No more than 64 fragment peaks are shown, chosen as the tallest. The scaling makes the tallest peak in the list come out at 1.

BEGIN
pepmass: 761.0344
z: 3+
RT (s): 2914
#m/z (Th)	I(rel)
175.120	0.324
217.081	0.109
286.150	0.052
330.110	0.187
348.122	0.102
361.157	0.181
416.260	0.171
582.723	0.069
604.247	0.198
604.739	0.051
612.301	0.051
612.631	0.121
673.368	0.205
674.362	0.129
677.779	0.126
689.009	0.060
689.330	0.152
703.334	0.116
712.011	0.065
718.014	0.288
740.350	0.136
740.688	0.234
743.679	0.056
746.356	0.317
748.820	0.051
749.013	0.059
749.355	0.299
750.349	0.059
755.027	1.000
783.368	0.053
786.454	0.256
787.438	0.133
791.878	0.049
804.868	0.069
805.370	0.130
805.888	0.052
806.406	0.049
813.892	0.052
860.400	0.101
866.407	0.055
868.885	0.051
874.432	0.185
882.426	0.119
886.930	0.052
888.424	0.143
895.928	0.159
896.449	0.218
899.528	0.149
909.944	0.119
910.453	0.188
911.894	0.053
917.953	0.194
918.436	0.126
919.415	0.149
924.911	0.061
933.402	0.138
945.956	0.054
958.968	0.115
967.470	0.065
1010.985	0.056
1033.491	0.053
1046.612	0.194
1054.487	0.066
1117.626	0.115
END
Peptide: unknown
Neutral mass: 2280.081 Da

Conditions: Species sampled: Dictyostelium discoideum. Digestion enzyme: trypsin. The measurements used Q Exactive as the mass spectrometer and HCD for fragmentation.